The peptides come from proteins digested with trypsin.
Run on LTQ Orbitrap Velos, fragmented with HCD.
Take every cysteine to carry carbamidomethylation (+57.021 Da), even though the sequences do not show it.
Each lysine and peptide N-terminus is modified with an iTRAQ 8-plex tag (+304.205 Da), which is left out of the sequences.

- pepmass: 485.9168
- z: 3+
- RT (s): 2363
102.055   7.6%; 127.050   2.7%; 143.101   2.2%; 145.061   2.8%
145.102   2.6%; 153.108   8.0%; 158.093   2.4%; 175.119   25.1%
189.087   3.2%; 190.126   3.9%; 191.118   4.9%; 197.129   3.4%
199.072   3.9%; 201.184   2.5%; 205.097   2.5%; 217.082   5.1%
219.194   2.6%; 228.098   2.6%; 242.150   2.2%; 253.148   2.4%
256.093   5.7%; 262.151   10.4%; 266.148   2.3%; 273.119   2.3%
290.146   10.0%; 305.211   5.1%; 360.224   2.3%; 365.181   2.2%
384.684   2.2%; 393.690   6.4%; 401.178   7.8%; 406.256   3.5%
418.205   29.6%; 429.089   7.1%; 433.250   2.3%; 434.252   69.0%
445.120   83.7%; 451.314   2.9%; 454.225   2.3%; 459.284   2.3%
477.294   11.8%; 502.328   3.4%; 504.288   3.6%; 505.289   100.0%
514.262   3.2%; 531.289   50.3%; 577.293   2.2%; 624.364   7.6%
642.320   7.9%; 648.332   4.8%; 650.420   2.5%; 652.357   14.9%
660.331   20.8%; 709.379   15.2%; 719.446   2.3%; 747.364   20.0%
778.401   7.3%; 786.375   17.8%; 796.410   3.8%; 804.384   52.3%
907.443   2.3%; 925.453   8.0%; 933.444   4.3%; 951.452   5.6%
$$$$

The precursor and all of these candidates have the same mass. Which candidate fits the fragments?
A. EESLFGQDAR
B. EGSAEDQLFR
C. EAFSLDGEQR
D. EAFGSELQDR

Candidate D: EAFGSELQDR.

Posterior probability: 0.99
Peak labels: E immonium = 102.055 | int. GS-H2O = 127.050 | int. GS = 145.061 | y1-NH3 = 158.093 | y1 = 175.119 | int. SE-CO = 189.087 | int. SE-H2O = 199.072 | int. FG = 205.097 | int. SE = 217.082 | int. LQ = 242.150 | y4++ = 266.148 | y2-NH3 = 273.119 | y2 = 290.146 | tag ion = 305.211 | y6-H2O++ = 365.181 | y7-H2O++ = 393.690 | y3-NH3 = 401.178 | a1 = 406.256 | y3 = 418.205 | b1 = 434.252 | a2 = 477.294 | b2 = 505.289 | y4-NH3 = 514.262 | y4 = 531.289 | a3 = 624.364 | y5-H2O = 642.320 | b3 = 652.357 | y5 = 660.331 | b4 = 709.379 | y6 = 747.364 | b5-H2O = 778.401 | y7-H2O = 786.375 | b5 = 796.410 | y7 = 804.384 | b6-H2O = 907.443 | b6 = 925.453 | y8-H2O = 933.444 | y8 = 951.452